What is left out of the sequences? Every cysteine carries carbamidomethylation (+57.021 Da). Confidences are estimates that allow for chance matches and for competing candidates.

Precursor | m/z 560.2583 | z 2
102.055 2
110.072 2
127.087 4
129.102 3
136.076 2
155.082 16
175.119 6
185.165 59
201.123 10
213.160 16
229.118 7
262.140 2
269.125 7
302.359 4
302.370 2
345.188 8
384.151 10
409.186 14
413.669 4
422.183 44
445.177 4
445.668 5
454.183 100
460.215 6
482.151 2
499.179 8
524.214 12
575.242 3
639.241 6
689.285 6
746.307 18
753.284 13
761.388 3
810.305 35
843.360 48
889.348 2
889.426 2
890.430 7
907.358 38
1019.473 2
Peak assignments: 175.119 is y(1) | 409.186 is y(3) | 524.214 is y(4) | 639.241 is y(5) | 753.284 is y(6) | 810.305 is y(7) | 907.358 is y(8) | 454.183 is y(8)²⁺ | 213.160 is b(2) | 345.188 is y(3)-CH4SO | 460.215 is y(4)-CH4SO | 575.242 is y(5)-CH4SO | 689.285 is y(6)-CH4SO | 746.307 is y(7)-CH4SO | 843.360 is y(8)-CH4SO | 889.348 is y(8)-H2O | 422.183 is y(8)-CH4SO²⁺ | 445.177 is y(8)-H2O²⁺ | 445.668 is y(8)-NH3²⁺ | 185.165 is a(2) | 127.087 is int(PG-CO) | 155.082 is int(PG) | 269.125 is int(PGN) | 384.151 is int(PGND) | 499.179 is int(PGNDD)
Proposed sequence: VIPGNDDSM[+15.9949]R
Confidence: very high
Modifications: oxidation on M9
Molecular formula: C44H74N14O18S
Calculated mass: 1118.5026 Da
Precursor error: -0.5 ppm
Matched intensity: 90%
Bond coverage: 7 of 9
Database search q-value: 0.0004
Protein: Small ribosomal subunit protein uS2 (rpsB, Q5ZUS8)
Cleavage: one end was not made by the enzyme

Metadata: The sample analysed here came from Legionella pneumophila. Cleaved with trypsin. Instrument: Q Exactive, HCD.